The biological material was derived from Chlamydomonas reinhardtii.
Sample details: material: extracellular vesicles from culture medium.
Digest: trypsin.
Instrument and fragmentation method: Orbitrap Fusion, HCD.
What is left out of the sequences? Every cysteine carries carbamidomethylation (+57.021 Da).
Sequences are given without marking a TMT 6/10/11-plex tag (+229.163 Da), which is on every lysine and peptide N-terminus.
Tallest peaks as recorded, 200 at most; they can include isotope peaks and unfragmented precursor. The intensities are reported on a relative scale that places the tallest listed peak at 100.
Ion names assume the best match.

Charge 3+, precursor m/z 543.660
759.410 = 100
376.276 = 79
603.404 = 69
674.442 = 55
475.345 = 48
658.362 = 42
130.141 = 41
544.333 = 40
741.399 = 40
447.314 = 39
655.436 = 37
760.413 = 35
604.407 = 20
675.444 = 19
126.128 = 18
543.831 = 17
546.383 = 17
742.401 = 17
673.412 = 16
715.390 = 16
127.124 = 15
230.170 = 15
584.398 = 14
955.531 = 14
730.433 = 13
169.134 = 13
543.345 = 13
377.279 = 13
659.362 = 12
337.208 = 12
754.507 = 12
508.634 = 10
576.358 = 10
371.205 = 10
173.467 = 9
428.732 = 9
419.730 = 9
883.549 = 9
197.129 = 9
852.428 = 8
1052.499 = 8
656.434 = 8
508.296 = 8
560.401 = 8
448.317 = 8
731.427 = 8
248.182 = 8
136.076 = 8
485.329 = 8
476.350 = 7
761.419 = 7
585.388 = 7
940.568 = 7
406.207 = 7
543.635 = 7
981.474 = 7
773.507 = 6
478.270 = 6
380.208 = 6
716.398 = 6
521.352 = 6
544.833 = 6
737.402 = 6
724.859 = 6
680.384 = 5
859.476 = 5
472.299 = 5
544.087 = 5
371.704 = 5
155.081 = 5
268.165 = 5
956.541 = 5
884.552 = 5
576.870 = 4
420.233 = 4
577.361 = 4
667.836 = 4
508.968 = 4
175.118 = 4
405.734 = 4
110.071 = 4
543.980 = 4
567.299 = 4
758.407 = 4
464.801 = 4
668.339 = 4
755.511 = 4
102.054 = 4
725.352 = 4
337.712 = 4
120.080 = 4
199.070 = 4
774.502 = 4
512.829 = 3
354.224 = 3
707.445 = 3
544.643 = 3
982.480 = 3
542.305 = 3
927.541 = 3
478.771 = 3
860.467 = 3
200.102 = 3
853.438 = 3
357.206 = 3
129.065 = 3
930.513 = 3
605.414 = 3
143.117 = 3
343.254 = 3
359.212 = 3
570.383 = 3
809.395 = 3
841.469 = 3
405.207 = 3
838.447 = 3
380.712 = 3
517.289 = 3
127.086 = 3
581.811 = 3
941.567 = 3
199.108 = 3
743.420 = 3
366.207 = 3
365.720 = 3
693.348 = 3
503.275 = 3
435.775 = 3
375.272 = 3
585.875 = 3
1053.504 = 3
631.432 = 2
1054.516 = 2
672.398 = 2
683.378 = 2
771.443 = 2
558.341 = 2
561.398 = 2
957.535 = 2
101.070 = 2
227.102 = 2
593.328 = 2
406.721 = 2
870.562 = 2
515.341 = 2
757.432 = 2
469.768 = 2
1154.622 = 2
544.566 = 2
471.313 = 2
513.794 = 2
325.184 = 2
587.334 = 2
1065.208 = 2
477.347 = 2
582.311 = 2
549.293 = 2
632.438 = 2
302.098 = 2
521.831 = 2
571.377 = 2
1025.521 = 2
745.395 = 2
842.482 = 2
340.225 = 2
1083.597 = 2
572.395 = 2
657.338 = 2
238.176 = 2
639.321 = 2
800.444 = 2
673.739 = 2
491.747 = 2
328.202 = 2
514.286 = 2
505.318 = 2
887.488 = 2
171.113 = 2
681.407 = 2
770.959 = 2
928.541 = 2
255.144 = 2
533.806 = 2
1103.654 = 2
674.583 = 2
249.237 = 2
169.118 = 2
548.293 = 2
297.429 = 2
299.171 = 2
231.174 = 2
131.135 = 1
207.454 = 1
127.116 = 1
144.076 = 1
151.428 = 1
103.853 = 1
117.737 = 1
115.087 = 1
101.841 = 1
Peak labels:
- internal-AG-CO, 101.070
- imm(E), 102.054
- tag reporter, 126.128
- tag reporter, 127.124
- internal-AG, 129.065
- tag reporter, 130.141
- tag reporter, 131.135
- internal-VA-CO, 143.117
- internal-PV-CO, 169.134
- internal-VA, 171.113
- internal-PV, 197.129
- internal-TP, 199.108
- internal-AGA, 200.102
- cleaved tag, 230.170
- cleaved tag iso1, 231.174
- y2++, 238.176
- internal-PVA, 268.165
- internal-VAGA, 299.171
- b1, 359.212
- y1, 376.276
- y1 iso1, 377.279
- b2, 472.299
- y2, 475.345
- y2 iso1, 476.350
- a3, 515.341
- y3, 546.383
- y4, 603.404
- y4 iso1, 604.407
- y4 iso2, 605.414
- b4, 658.362
- b4 iso1, 659.362
- y5, 674.442
- y5 iso1, 675.444
- b5-H2O, 741.399
- b5-H2O iso1, 742.401
- b5, 759.410
- b5 iso1, 760.413
- b5 iso2, 761.419
- y6, 773.507
- b6-H2O, 838.447
- y7, 870.562
- a7, 927.541
- a7 iso1, 928.541
- b7, 955.531
- b7 iso1, 956.541
- b9, 1083.597
- b10, 1154.622
Proposed peptide: ELADTPVAGAVK
Assignment confidence: 0.99
PTMs: only the fixed ones
Explained intensity: 51%
Protein match: Reticulon-like protein (CHLRE_16g689087v5, A8JAH1)
Taxon: Chlamydomonas reinhardtii
Peptide ends: one end was not made by the enzyme
Order not fixed by the main ion series: A3-D4